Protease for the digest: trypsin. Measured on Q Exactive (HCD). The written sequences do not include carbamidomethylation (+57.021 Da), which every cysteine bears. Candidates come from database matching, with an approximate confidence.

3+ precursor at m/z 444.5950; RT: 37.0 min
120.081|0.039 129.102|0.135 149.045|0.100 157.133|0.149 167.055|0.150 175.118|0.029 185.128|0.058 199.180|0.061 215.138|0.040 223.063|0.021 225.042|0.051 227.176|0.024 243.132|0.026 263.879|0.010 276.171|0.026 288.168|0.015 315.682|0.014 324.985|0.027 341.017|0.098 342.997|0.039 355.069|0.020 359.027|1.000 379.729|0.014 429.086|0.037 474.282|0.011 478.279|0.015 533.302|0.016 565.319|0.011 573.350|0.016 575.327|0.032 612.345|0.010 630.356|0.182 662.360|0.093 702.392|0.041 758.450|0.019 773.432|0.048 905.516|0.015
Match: ALELFKPGTSIR [high, 99%]
Modified residues: none
Monoisotopic mass: 1330.7609 Da
Intensity explained: 21%
Bonds covered: 6 of 11
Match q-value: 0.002
Precursor neutral mass: 1330.763 Da
Stretches of unproven order: A1-L2, E3-L4, G8-I11
Matched peaks:
immonium F: 120.081
a2: 157.133
y1: 175.118
b2: 185.128
y6 2+: 315.682
y7 2+: 379.729
y5: 533.302
y10-H2O 2+: 565.319
y6-H2O: 612.345
y6: 630.356
y7: 758.450
y8: 905.516